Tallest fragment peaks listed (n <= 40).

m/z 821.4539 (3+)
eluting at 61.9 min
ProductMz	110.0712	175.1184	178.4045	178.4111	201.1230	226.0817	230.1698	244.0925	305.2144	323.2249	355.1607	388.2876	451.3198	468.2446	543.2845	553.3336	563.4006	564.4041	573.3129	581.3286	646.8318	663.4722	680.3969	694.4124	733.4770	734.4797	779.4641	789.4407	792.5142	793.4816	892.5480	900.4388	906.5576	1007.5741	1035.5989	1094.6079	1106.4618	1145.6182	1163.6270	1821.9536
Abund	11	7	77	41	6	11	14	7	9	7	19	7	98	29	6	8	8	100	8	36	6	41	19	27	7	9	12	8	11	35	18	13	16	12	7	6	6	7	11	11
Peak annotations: 451.3198 (y1 +K(tmtpro)), 564.4041 (y2 +I), 663.4722 (y3 +V), 792.5142 (y4 +E), 906.5576 (y5 +N), 1035.5989 (y6 +E), 468.2446 (b4), 581.3286 (b5 +I), 694.4124 (b6 +I), 793.4816 (b7 +V), 892.5480 (b8 +V), 1007.5741 (b9 +D), 1094.6079 (b10 +S), 1163.6270 (b11-H2O), 553.3336 (a5), 226.0817 (int. EN-H2O), 244.0925 (int. EN), 355.1607 (int. PEQ), 680.3969 (int. PEQIIV), 305.2144 (tag ion)
Peptide matches: {"IPEQIIVVDSSM(ox)VENEVIK(tmtpro)": "99%"}
Modified residues: oxidation on M12 and a TMTpro tag on K19
Elemental formula: C102[13C]7H185N23[15N]2O36S
Calculated mass: 2461.3310 Da
Matched intensity: 66%
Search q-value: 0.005
Protein: General transcription factor 3C polypeptide 1 (GTF3C1, Q12789)

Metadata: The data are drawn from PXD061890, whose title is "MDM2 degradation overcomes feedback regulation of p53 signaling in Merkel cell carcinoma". The sample was sourced from Homo sapiens. The study tests whether degrading MDM2 (KTX-049, KT-253) activates p53 more potently than inhibiting it (DS-3032) in Merkel cell carcinoma. In this dataset, virus-positive MCC cell lines MKL-1 and WaGa were treated in triplicate with DMSO, KTX-049 or DS-3032 for 1 or 24 h. Their proteomes were profiled by TMT multiplexing, with each run being one fraction of a cell-line plex. Digestion enzyme: trypsin. The instrument was Orbitrap Fusion Lumos, and the fragmentation method was HCD.